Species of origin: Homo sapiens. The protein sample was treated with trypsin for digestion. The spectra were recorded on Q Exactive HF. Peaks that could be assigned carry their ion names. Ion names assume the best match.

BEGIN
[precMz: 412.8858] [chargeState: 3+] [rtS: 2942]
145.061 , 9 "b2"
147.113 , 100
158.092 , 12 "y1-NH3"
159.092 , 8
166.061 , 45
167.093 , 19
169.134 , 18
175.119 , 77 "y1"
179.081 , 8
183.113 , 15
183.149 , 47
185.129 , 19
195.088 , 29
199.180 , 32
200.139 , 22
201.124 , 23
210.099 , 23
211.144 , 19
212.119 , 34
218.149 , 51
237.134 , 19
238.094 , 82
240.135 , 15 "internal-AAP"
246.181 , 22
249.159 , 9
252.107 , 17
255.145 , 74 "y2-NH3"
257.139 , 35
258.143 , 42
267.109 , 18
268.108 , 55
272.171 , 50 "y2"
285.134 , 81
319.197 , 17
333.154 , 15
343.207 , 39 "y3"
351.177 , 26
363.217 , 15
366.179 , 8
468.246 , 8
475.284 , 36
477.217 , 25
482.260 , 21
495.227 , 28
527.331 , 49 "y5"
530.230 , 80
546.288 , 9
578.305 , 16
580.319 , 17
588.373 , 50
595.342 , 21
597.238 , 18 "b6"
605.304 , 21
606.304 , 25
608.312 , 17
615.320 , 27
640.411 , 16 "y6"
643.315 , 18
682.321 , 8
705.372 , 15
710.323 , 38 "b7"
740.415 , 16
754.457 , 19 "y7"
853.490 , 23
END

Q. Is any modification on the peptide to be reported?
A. No, there is none to report.

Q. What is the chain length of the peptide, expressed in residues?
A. It has 12 residues.

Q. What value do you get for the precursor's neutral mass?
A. 1235.636 Da, where the mass equals 3 times (m/z − 1.00728).

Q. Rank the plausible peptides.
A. GSSNHNLLAAPR
Assignment confidence: 99%
Alternative assignments: nothing close

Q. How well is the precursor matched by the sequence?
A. Using the theoretical m/z of 412.8863, one obtains an error of -1.2 ppm.

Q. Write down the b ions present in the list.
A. b2, b6 and b7.

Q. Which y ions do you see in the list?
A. y1, y2, y3, y5, y6 and y7.